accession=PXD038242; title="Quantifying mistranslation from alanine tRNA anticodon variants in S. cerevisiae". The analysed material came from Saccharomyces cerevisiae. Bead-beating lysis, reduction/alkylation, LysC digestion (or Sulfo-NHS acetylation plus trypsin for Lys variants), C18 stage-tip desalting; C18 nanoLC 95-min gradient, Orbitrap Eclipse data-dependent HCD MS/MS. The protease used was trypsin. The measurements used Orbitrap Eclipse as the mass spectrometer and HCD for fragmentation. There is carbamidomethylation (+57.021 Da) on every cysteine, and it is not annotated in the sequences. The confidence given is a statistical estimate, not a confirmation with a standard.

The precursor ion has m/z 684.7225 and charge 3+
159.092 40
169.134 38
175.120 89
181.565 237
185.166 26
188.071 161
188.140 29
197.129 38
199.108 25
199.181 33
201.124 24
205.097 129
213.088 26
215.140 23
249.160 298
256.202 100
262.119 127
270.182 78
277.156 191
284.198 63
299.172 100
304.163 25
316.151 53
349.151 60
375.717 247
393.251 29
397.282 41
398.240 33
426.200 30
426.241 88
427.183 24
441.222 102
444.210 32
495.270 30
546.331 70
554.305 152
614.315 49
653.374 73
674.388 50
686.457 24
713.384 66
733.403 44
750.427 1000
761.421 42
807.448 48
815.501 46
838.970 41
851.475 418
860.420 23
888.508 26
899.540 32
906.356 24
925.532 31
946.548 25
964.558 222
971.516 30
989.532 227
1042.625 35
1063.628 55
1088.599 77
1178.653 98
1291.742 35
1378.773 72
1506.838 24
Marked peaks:
175.120: y1 +R
304.163: y2 +E
441.222: y3 +H
554.305: y4 +L
653.374: y5 +V
750.427: y6 +P
375.717: y6 2+
851.475: y7 +T
426.241: y7 2+
964.558: y8 +L
1063.628: y9 +V
1178.653: y10 +D
1291.742: y11 +L
1378.773: y12 +S
1506.838: y13 +Q
838.970: y14 2+ +K[Acetyl]
888.508: y15 2+ +V
277.156: b2 +YL
546.331: b4 +VK[Acetyl]
674.388: b5 +Q
761.421: b6 +S
989.532: b8 +LD
495.270: b8 2+
1088.599: b9 +V
733.403: y6-NH3
946.548: y8-H2O
971.516: b8-H2O
249.160: a2
169.134: internal-PV-CO
197.129: internal-PV
199.108: internal-TP
201.124: internal-SL
215.140: internal-LT
270.182: internal-VK[Acetyl]
299.172: internal-K[Acetyl]Q
316.151: internal-SLD
398.240: internal-VK[Acetyl]Q
444.210: internal-QSLD
Peptide call: YLVK[Acetyl]QSLDVLTPVLHER (99%)
Formula: C94H154N24O27
Error: +2.0 ppm
From protein: SAGA complex/NuA4 acetyltransferase complex subunit TRA1 (TRA1, P38811)
Protein positions: 1940-1956
Organism: Saccharomyces cerevisiae
Precursor neutral mass: 2051.146 Da